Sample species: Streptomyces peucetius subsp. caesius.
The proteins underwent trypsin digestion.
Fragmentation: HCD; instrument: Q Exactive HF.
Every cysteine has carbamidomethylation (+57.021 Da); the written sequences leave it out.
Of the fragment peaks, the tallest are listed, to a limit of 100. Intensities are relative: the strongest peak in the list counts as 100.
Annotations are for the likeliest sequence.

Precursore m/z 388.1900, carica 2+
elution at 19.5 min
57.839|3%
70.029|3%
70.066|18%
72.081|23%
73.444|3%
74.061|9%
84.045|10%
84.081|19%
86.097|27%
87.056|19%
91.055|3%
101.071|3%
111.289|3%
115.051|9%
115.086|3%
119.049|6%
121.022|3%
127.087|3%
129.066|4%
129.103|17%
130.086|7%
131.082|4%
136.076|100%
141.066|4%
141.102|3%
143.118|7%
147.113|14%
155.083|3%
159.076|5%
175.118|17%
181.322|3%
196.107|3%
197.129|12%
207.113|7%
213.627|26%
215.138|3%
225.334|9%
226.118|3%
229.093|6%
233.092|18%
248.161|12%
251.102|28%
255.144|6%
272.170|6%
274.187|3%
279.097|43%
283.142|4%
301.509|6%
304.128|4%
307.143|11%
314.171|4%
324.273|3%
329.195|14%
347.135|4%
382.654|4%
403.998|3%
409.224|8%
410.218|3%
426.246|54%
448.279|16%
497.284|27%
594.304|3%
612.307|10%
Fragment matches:
| m/z | ion |
|---|---|
| 175.118 | y1 |
| 272.170 | y2 |
| 329.195 | y3 |
| 426.246 | y4 |
| 213.627 | y4++ |
| 497.284 | y5 |
| 612.307 | y6 |
| 279.097 | b2 |
| 255.144 | y2-NH3 |
| 409.224 | y4-NH3 |
| 594.304 | y6-H2O |
| 251.102 | a2 |
| 127.087 | int. PG-CO |
| 155.083 | int. PG |
| 226.118 | int. APG |
| 70.066 | immonium P |
| 136.076 | immonium Y |
Best candidate: YDAPGPR [0.99]
Modifications: none | Molecular formula: C34H50N10O11 | Calculated mass: 774.3661 Da | Error: -0.8 ppm | Intensity explained: 51% | Taxon: Streptomyces peucetius | Neutral mass: 774.365 Da | Peptide ends: one end was not made by the enzyme